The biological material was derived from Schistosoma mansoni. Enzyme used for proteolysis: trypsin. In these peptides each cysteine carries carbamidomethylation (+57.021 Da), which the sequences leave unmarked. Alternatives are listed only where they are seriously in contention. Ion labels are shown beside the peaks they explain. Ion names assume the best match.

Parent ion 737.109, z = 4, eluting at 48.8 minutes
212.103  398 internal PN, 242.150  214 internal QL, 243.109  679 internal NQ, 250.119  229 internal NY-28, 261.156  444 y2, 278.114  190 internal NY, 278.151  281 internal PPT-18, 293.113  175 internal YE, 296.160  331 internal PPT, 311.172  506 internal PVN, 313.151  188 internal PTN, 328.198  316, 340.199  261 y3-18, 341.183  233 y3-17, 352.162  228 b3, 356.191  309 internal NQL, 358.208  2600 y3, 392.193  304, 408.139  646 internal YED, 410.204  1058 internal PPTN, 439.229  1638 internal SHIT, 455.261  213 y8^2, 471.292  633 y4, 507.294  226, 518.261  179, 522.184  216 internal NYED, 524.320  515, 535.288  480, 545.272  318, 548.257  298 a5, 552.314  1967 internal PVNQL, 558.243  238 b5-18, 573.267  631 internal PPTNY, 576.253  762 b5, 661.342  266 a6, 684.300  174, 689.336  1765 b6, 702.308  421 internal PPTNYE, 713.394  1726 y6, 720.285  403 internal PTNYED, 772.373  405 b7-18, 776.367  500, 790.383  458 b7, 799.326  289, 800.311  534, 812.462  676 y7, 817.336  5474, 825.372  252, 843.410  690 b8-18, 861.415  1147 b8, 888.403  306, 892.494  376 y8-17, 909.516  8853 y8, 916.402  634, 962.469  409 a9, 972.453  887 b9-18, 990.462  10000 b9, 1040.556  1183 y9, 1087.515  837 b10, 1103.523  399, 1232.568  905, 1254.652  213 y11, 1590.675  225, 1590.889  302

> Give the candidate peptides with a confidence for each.
VDHSHITAEPPTNYEDVMPVNQLPNK [0.99]

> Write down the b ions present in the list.
b3, b5, b6, b7, b8, b9 and b10.